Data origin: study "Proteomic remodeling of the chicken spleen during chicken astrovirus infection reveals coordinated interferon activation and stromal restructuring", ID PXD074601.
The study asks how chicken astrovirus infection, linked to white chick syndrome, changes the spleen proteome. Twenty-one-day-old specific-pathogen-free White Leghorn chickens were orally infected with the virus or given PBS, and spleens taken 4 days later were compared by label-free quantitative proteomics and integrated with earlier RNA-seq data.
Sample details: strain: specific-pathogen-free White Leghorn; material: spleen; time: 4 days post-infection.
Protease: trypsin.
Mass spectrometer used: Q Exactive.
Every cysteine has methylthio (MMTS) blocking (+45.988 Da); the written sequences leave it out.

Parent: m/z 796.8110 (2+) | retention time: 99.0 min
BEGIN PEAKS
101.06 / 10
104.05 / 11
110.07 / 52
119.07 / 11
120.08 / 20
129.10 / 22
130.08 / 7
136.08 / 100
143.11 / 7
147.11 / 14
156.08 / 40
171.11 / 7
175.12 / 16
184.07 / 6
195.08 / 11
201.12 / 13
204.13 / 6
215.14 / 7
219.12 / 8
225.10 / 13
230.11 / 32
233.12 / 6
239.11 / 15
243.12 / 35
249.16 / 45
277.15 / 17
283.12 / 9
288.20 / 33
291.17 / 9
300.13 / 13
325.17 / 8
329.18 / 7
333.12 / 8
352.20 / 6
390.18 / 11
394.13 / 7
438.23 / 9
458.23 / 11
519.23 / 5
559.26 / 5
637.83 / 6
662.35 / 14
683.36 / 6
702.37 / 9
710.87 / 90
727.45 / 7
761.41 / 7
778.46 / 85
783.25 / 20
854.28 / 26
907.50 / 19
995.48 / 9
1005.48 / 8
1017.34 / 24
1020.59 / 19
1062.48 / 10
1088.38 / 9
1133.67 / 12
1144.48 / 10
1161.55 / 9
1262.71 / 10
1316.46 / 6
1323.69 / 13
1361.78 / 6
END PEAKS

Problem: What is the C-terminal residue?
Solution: Histidine (H).

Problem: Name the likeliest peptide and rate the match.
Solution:
1. YLNNAYACDEFSH | 99%

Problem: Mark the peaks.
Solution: y(1) at 156.08, y(3) at 390.18, y(4) at 519.23, y(6) at 783.25, y(7) at 854.28, y(8) at 1017.34, y(9) at 1088.38, y(11) at 1316.46, b(2) at 277.15, y(2)-H2O at 225.10, b(5)-NH3 at 559.26, a(2) at 249.16, NNA internal at 300.13, Imm-H at 110.07, Imm-F at 120.08, Imm-Y at 136.08

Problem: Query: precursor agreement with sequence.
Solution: Calculation gives m/z 796.8109, hence an error of +0.2 ppm.

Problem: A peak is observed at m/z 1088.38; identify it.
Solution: m/z 1088.38 is due to y(9), that is, the last 9 residues (AYACDEFSH), charge 1+.

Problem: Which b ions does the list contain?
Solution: b2.